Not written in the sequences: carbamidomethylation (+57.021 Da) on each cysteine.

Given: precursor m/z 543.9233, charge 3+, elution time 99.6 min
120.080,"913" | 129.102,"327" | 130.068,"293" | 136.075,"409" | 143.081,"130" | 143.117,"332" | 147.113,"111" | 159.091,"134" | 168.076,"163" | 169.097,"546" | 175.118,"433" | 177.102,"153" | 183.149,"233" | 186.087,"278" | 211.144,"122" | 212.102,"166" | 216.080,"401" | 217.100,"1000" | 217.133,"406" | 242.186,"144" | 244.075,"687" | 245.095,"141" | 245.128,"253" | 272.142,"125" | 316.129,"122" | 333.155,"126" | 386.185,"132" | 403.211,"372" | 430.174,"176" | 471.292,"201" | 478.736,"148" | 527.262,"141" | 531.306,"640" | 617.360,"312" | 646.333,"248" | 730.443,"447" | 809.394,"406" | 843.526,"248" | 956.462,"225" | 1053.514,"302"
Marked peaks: Imm-F (120.080), Imm-Y (136.075), y1 (175.118), internal QG (186.087), a2 (217.100), internal FP-CO (217.133), b2 (245.095), internal FP (245.128), internal QGF (333.155), y3-NH3 (386.185), y3 (403.211), b4 (430.174), y7++ (478.736), y8++ (527.262), y4 (531.306), y5 (646.333), y6 (809.394), y7 (956.462), y8 (1053.514)
Peptide candidates:
- [Delta:H(2)C(2)]-SMQGFPFYDKPMR	strong, 85%
Calculated mass: 1628.7480 Da
Precursor mass error: +0.1 ppm
Bonds covered: 9 of 12
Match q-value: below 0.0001
Protein match: U1 small nuclear ribonucleoprotein A (SNRPA, P09012)
Location: 71-83
Protein's organism: Homo sapiens

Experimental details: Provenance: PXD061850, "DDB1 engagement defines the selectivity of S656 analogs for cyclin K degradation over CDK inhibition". Species sampled: Homo sapiens. Conditions of this sample: strain: OCI-AML5; material: cells. For digestion, trypsin was used. Fragmentation: HCD; instrument: Q Exactive HF.